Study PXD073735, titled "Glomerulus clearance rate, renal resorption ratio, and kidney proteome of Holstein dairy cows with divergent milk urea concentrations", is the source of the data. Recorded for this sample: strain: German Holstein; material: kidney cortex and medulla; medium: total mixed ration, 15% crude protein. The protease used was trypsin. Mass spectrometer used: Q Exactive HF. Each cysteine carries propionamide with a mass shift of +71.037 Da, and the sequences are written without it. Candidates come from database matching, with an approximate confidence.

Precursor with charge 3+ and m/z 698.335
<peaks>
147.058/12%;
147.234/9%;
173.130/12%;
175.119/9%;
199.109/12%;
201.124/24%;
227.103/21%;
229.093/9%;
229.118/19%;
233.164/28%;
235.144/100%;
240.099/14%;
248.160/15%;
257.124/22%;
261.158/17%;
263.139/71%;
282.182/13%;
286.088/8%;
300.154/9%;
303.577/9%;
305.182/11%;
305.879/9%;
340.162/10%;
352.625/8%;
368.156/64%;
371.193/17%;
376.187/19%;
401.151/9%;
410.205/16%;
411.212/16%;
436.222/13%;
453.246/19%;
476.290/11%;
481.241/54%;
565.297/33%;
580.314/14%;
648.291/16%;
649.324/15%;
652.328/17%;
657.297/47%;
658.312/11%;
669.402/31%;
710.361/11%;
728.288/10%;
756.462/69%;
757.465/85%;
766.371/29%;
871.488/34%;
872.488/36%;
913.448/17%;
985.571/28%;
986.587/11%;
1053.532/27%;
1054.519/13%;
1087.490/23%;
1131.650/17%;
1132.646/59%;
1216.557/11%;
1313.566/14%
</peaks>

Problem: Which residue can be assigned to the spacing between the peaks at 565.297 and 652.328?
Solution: Gap 87.031: serine (S), residue mass 87.032.

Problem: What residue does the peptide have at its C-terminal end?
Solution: K = lysine.

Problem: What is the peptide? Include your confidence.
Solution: (-17.03)-QGAQIVSLPECFNSPYGTK [strong, 90%]

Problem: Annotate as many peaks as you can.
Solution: y2+ = 248.160, y3+ = 305.182, y5+ = 565.297, y6+ = 652.328, y7+ = 766.371, y8+ = 913.448, y9+ = 1087.490, y11+ = 1313.566, y11++ = 657.297, b3+ = 240.099, b4+ = 368.156, b5+ = 481.241, b6+ = 580.314, y11-H2O++ = 648.291, b7-H2O+ = 649.324, a4+ = 340.162, a5+ = 453.246, GAQ internal = 257.124, PEC internal = 401.151

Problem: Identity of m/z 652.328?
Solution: The peak at m/z 652.328 belongs to y6+, i.e. the last 6 residues (SPYGTK), charge 1+.

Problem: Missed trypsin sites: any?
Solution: Missed cleavages: none.

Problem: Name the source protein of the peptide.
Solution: Omega-amidase NIT2 (NIT2, Q2T9R6), residues 34 to 52.